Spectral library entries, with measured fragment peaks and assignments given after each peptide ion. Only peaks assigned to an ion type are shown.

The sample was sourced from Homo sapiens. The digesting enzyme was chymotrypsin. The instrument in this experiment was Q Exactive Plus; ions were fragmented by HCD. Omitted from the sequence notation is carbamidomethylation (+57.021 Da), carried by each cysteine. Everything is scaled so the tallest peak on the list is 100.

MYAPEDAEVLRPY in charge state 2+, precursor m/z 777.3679
(104.053,14) = Imm-M, (136.076,20) = Imm-Y, (141.102,6) = internal AP-CO, (169.097,7) = internal AP, (182.080,6) = y1,
(199.108,13) = internal PE-CO, (207.112,15) = internal YA-CO, (227.102,20) = internal PE, (235.108,15) = internal YA, (267.116,94) = a2,
(279.134,31) = y2, (295.111,62) = b2, (342.129,18) = internal PED, (366.149,31) = b3, (413.167,11) = internal APED,
(435.237,13) = y3, (542.207,8) = internal PEDAE, (548.321,17) = y4, (585.797,7) = y10-H2O(2+), (594.799,62) = y10(2+),
(630.320,8) = y11(2+), (647.389,22) = y5, (847.468,26) = y7, (962.493,37) = y8, (1091.539,23) = y9,
(1188.589,100) = y10, (1259.626,27) = y11
Estimated confidence: 99%

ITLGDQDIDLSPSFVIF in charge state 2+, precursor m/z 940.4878
(120.081,100) = Imm-F, (157.097,6) = internal SP-CO, (166.086,10) = y1, (167.081,26) = internal SP-H2O, (185.092,15) = internal SP,
(185.165,12) = internal VI-CO, (187.145,5) = a2, (213.160,9) = internal VI, (215.138,8) = b2, (219.149,4) = internal FV-CO,
(247.145,5) = internal FV, (279.170,39) = y2, (310.212,7) = b3-H2O, (314.149,26) = internal PSF-H2O, (332.160,20) = internal PSF,
(416.138,5) = internal GDQD, (431.229,26) = internal PSFV, (544.315,14) = internal PSFVI, (709.391,10) = y6, (725.346,12) = b7-H2O,
(743.357,16) = b7, (838.430,9) = b8-H2O, (856.439,10) = b8, (953.455,12) = b9-H2O, (971.465,23) = b9,
(1066.539,10) = b10-H2O, (1084.551,19) = b10, (1153.573,25) = b11-H2O, (1171.583,21) = b11, (1337.657,18) = b13-H2O,
(1355.670,6) = b13
Estimated confidence: 99%

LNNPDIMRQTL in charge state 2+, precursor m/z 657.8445
(101.071,6) = Imm-Q, (132.102,10) = y1, (200.139,11) = a2, (211.108,15) = b2-NH3, (228.134,63) = b2,
(325.150,11) = b3-NH3, (342.174,18) = b3, (487.260,23) = y8(2+), (517.312,8) = y4, (648.351,25) = y5,
(761.434,30) = y6, (876.458,15) = y7, (956.491,6) = y8-NH3, (973.514,100) = y8, (1087.559,29) = y9
Estimated confidence: 99%

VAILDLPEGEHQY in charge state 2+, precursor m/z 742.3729
(110.071,5) = Imm-H, (136.075,10) = Imm-Y, (143.118,16) = a2, (157.133,5) = internal AI-CO, (171.112,42) = b2,
(182.081,7) = y1, (185.128,7) = internal AI, (199.180,11) = internal IL-CO, (201.123,4) = internal LD-CO, (227.175,7) = internal IL,
(229.118,6) = internal LD, (266.125,6) = internal HQ, (284.196,49) = b3, (292.129,3) = y2-H2O, (298.211,4) = internal AIL,
(310.139,3) = y2, (342.202,25) = internal ILD, (369.285,4) = a4, (397.281,5) = b4, (413.238,12) = internal AILD,
(430.181,5) = y7(2+), (447.198,22) = y3, (452.187,3) = internal GEHQ, (484.311,4) = a5, (494.297,4) = b5-H2O,
(512.307,20) = b5, (550.224,14) = internal PEGEH, (633.261,14) = y5, (678.281,16) = internal PEGEHQ, (684.332,5) = y12-NH3(2+),
(762.298,4) = y6, (841.349,5) = y7-H2O, (859.355,100) = y7, (954.428,3) = y8-H2O, (955.416,3) = y8-NH3,
(972.439,26) = y8, (1070.437,3) = y9-NH3, (1087.467,36) = y9, (1200.552,25) = y10, (1313.638,5) = y11
Estimated confidence: 99%

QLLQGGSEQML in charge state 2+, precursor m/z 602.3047
(101.071,36) = a1, (102.055,28) = Imm-E, (104.053,100) = Imm-M, (132.102,66) = y1, (199.071,16) = internal SE-H2O,
(214.155,15) = a2, (217.081,10) = internal SE, (240.097,13) = internal EQ-H2O, (242.149,34) = b2, (258.107,11) = internal EQ,
(263.140,66) = y2, (338.208,15) = b3-NH3, (355.235,18) = b3, (373.190,11) = y3-H2O, (483.293,16) = b4,
(580.308,12) = b6-NH3, (597.339,10) = b6, (666.357,14) = b7-H2O, (684.361,9) = b7, (795.399,14) = b8-H2O,
(796.380,9) = b8-NH3, (813.407,20) = b8, (923.453,20) = b9-H2O, (924.445,10) = b9-NH3, (941.468,29) = b9,
(1055.478,10) = b10-NH3
Estimated confidence: 99%